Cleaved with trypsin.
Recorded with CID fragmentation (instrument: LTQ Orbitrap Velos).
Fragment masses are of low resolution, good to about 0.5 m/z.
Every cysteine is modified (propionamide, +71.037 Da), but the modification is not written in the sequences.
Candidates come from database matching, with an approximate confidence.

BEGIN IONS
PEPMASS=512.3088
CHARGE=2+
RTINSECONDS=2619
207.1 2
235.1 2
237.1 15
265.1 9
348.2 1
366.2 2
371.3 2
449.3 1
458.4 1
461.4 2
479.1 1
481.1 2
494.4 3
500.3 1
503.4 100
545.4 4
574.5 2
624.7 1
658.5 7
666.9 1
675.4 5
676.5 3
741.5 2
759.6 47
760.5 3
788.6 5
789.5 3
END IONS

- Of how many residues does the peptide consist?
  Residue count: 9.

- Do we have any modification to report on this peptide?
  No modification to report.

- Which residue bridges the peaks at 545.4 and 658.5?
  The spacing comes out at 113.1. That corresponds to leucine or isoleucine (L/I), residue mass 113.1.

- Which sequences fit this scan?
    TYTLSIVVK - confident

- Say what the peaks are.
    237.1 a2
  265.1 b2
  371.3 y7-H2O++
  503.4 precursor-H2O++
  545.4 y5
  658.5 y6
  759.6 y7